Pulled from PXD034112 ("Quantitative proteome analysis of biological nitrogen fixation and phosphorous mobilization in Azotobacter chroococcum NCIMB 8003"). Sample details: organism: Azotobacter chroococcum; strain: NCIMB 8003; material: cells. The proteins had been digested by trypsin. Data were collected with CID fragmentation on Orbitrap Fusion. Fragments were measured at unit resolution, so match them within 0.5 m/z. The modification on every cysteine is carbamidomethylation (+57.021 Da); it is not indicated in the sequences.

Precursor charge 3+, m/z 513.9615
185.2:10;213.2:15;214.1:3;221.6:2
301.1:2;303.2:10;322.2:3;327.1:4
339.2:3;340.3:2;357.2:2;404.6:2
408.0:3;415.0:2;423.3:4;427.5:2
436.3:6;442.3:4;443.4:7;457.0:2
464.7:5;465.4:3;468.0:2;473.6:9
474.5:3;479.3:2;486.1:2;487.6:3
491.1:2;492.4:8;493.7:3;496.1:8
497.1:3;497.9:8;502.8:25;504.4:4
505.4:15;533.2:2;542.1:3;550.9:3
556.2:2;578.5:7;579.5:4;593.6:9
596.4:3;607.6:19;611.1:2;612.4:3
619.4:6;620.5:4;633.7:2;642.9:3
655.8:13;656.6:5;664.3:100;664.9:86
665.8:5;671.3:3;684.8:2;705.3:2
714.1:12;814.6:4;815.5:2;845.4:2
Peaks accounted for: 303.2 y2 +KR; 464.7 y8^2+; 607.6 y11^2+ +GEV; 664.3 y12^2+ +N; 714.1 y13^2+ +V; 213.2 b2 +IV; 327.1 b3 +N; 612.4 b6 +GEV; 497.9 b10^2+; 619.4 b12^2+ +KD; 505.4 y9-H2O^2+; 185.2 a2; 655.8 y12-H2O^2+ or y12-NH3^2+
Call: IVNGEVPDGLKDKR - fairly high, 90%
Calculated monoisotopic mass: 1538.8417 Da
Precursor mass error: +13.6 ppm
Bond coverage: 6 of 13
Measured neutral mass: 1538.863 Da
Residues the ladder does not order: G4-V6, P7-L10, K11-D12, K13-R14